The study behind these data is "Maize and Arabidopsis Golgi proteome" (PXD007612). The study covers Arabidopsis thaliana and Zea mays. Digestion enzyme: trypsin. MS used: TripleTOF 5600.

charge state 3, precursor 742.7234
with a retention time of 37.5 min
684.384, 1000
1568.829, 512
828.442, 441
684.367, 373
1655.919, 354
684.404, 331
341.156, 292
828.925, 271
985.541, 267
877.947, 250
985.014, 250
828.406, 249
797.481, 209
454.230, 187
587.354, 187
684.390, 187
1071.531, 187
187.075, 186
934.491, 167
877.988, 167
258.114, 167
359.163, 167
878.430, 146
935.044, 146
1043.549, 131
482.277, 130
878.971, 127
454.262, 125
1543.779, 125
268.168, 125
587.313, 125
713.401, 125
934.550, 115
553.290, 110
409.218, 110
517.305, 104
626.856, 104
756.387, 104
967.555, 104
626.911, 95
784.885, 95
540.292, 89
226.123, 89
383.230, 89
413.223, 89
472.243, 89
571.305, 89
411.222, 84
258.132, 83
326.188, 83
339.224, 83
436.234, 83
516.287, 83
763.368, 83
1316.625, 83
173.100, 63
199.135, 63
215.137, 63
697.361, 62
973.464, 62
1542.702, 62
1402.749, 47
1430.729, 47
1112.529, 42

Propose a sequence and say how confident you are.
DAATLVSGSGDREGLLPAGGGGIR (99%)

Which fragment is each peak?
684.384 y8, 1568.829 y17, 828.442 y18^2, 684.367 y14^2, 341.156 b4-H2O, 877.947 y19^2, 985.014 y21^2, 797.481 y9, 454.230 b5-H2O, 187.075 b2, 934.491 y20^2, 258.114 b3, 359.163 b4, 587.313 y7, 553.290 b6-H2O, 626.856 y13^2, 756.387 y16^2, 967.555 y11, 784.885 y17^2, 540.292 y12-NH3^2, 472.243 b5, 571.305 b6, 516.287 y6, 763.368 b16-NH3^2, 1316.625 b14, 215.137 internal-TL, 697.361 b8-H2O, 1112.529 b12-H2O

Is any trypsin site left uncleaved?
1: after R12.